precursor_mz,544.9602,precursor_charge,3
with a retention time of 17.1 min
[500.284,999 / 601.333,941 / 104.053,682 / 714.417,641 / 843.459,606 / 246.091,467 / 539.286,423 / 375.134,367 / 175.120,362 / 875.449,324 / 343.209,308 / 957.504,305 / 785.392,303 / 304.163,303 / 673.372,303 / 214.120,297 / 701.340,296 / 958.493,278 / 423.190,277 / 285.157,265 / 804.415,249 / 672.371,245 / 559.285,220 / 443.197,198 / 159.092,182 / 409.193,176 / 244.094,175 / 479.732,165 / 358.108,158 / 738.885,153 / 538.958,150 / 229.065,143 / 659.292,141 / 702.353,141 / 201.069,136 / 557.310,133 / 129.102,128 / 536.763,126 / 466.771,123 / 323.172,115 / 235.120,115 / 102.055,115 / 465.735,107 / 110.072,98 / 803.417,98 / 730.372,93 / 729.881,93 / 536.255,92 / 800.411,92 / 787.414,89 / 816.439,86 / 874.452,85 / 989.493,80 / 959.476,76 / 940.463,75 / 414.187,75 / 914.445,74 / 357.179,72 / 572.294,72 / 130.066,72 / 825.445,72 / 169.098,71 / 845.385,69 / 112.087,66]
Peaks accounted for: y1 +R at 175.120; y8 2+ at 466.771; y13 2+ at 738.885; b5 at 572.294; b6 +E at 701.340; b7 +V at 800.411; b8 +N at 914.445; b13 2+ at 729.881; y7-NH3 at 816.439; y13-NH3 2+ at 730.372; prec-H2O 3+ at 538.958; prec-NH3 3+ at 539.286; imm(E) at 102.055; imm(M) at 104.053; imm(R-NH3) at 112.087
Peptide call: RNMGLEVNTSSLRR
P(correct): 90%
Mods: none; Matched intensity: 21%; Bond coverage: 6 of 13; Precursor neutral mass: 1631.859 Da
Likely also present: VNAMITDPAR [z=2] - b2 at 214.120; b3 at 285.157; y3 at 343.209; y5 at 559.285; y6 at 672.371; y8 at 874.452

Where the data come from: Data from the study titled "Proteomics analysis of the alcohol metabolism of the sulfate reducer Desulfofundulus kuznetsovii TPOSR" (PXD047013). Taxonomy: Desulfofundulus sp. TPOSR. The sample: strain: TPOSR (DSM 110707); genome: GCF_011393055.1; material: cells; treatment: lactate (20 mM) as electron donor; time: mid-exponential phase. The enzyme used for digestion was trypsin. Fragmentation by HCD; spectra measured on Orbitrap Exploris 480.